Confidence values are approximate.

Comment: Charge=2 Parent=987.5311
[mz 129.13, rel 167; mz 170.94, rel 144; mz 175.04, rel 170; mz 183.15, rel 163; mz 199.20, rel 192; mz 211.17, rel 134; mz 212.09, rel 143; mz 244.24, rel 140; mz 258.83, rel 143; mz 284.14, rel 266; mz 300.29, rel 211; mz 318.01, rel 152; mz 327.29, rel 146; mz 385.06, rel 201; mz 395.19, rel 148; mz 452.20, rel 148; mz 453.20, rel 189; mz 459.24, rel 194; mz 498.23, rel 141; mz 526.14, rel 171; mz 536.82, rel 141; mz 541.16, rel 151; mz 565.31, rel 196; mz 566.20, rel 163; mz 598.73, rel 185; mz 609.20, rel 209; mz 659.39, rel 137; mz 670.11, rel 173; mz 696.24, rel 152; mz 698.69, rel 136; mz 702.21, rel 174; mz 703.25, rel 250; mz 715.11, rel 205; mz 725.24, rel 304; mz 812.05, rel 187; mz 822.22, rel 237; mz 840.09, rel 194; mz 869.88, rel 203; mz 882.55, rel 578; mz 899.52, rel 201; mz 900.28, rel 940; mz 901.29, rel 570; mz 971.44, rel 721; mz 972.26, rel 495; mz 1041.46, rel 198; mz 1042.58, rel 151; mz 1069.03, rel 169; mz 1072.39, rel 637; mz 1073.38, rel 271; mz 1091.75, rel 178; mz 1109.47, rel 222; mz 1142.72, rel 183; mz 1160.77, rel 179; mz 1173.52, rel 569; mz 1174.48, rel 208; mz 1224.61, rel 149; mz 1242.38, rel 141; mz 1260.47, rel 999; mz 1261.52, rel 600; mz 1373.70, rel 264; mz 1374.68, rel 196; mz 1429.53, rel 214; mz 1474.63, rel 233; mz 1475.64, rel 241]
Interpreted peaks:
ion	m/z
y1	175.04
y4	459.24
y6	702.21
y8	900.28
y9	971.44
y10	1072.39
y10++	536.82
y11	1173.52
y12	1260.47
y13	1373.70
y14	1474.63
b2	199.20
b3	300.29
b4-H2O	395.19
b7-H2O	696.24
a2	170.94
a4	385.06
y8 isotope	901.29
y9 isotope	972.26
y10 isotope	1073.38
y11 isotope	1174.48
y12 isotope	1261.52
y13 isotope	1374.68
y14 isotope	1475.64
ID: VVTLSTLSTTAPTNEQGVR
ID confidence: 99%
Mods: none
Elemental formula: C83H144N24O31
Calculated monoisotopic mass: 1973.0429 Da
Mass error: +2.4 ppm
Share of listed intensity explained: 53%
Protein match: Zinc finger CCCH domain-containing protein 10 (zc3h10.L, A0JPH5)
Taxon: Xenopus laevis
Measured neutral mass: 1973.048 Da

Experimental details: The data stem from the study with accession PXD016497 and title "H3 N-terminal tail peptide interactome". organism=Xenopus laevis. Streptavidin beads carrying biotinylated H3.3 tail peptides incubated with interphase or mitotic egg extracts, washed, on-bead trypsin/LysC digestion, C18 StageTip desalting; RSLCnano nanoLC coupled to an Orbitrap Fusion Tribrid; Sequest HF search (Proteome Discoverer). Proteins were subjected to digestion with trypsin. Fragmentation was done with HCD. Fragments were measured at unit resolution, so match them within 0.5 m/z.